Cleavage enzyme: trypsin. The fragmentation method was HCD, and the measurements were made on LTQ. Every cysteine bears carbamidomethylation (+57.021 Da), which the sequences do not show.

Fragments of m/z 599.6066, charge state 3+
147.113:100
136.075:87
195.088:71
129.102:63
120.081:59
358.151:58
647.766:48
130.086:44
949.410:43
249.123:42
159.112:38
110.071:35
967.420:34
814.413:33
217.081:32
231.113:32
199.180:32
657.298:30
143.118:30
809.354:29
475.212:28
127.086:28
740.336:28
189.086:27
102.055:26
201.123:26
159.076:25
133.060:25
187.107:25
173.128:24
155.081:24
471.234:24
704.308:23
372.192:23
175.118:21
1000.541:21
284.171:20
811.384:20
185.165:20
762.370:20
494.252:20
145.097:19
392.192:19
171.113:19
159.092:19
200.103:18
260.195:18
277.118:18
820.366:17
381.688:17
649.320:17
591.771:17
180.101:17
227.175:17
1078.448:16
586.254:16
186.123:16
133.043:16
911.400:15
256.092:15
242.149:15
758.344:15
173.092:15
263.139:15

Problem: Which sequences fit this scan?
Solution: EFLLSEEEEEDDGKK
Estimated probability: 0.99

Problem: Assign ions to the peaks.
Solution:
a1	102.055
imm(F)	120.081
y1-H2O	129.102
y1-NH3	130.086
y1	147.113
a2	249.123
b2	277.118
b3-H2O	372.192
y8²⁺	475.212
y11²⁺	647.766
y12²⁺	704.308
y7	820.366
y8	949.410
y9	1078.448

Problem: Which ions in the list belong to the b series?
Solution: b2.

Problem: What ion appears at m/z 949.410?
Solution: That peak, m/z 949.410, is y8: the last 8 residues (EEEDDGKK), charge 1+.

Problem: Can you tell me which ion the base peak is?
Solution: The m/z 147.113 peak is y1, meaning the last residue (K), charge 1+.

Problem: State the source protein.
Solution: BAHD acyltransferase DCR (DCR, Q9FF86), residues 446 to 460; number of other genes with the same peptide: 2.